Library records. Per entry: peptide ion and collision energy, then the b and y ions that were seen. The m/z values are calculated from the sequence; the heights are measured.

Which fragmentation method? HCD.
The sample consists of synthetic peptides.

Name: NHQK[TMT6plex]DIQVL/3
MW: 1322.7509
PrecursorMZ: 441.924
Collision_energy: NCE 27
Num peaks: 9
132.10 20 y1
231.17 11 y2
252.11 8 b2
369.22 5 b4++
380.17 1 b3
426.73 29 b5++
483.27 48 b6++
547.30 100 b7++
596.84 29 b8++

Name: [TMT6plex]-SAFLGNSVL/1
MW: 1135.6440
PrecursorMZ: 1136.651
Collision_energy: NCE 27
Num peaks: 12
317.20 13 b1
388.24 28 b2
489.27 1 y5
535.31 73 b3
602.35 3 y6
648.39 96 b4
705.41 38 b5
749.42 4 y7
819.46 52 b6
820.46 4 y8
906.49 83 b7
1005.56 100 b8

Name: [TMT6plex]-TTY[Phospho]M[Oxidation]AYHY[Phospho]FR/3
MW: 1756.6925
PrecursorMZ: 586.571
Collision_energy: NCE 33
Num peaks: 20
175.12 16 y1
322.19 17 y2
331.22 5 b1
351.64 100 y4++
432.27 14 b2
433.17 48 y5++
468.69 13 y6++
542.21 4 y7++
597.25 6 b7++
663.72 1 y8++
675.30 26 b3
702.28 65 y4
714.25 1 y9++
718.76 3 b8++
792.30 3 b9++
822.33 6 b4
865.34 18 y5
893.37 15 b5
936.38 8 y6
1056.43 5 b6

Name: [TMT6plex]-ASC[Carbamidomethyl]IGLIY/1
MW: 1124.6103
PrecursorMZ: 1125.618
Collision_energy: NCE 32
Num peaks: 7
301.21 16 b1
388.24 15 b2
548.27 63 b3
661.35 36 b4
718.38 86 b5
831.46 100 b6
944.54 44 b7